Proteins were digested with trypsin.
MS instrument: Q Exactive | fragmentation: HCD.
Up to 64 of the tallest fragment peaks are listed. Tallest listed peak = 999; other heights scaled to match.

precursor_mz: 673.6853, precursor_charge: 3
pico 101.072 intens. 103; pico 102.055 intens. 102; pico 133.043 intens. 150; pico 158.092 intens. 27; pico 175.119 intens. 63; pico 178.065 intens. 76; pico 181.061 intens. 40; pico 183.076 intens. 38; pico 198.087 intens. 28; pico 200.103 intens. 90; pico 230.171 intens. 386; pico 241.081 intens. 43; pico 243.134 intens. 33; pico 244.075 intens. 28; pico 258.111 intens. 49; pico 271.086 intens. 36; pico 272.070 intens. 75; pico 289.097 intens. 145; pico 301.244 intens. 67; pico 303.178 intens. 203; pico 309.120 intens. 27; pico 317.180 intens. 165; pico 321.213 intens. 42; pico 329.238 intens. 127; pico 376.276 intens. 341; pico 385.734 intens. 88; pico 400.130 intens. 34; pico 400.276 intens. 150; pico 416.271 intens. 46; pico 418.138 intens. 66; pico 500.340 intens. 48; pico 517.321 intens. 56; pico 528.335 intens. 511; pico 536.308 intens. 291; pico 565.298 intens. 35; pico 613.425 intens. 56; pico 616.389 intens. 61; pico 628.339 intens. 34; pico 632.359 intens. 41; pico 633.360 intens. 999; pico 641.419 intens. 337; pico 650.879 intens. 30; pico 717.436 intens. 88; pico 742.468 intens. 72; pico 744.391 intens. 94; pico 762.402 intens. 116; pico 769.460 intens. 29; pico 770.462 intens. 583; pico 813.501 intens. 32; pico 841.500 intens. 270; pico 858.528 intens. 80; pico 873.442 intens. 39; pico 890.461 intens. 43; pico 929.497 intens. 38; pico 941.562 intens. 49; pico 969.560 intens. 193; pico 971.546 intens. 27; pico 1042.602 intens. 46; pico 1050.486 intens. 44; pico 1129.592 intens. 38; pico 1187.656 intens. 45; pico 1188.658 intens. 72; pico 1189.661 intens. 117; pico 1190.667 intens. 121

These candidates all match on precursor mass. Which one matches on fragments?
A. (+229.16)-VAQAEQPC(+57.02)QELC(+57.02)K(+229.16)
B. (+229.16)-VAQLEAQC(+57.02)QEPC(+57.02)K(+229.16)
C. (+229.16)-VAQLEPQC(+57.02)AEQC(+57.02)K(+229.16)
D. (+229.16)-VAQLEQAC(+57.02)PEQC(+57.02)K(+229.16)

Option B: (+229.16)-VAQLEAQC(+57.02)QEPC(+57.02)K(+229.16). Matches among the b and y ions: 5 for A, 15 for B, 7 for C and 11 for D.

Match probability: 0.99
Fragment assignments: y1 376.28 | y2 536.31 | y3 633.36 | y3++ 317.18 | y4 762.40 | y5 890.46 | y6 1050.49 | b1 329.24 | b2 400.28 | b3 528.34 | b4 641.42 | b5 770.46 | b6 841.50 | b7 969.56 | b8 1129.59 | y4-H2O 744.39 | y5-NH3 873.44 | a1 301.24 | a3 500.34 | a4 613.43 | a5 742.47 | a6 813.50 | a7 941.56 | internal AQ 200.10 | internal LE 243.13 | internal QE 258.11 | internal QC(+57.02) 289.10 | internal C(+57.02)QE-H2O 400.13 | internal C(+57.02)QE 418.14 | imm. Q 101.07 | imm. E 102.06 | imm. C(cam) 133.04 | tag ion 230.17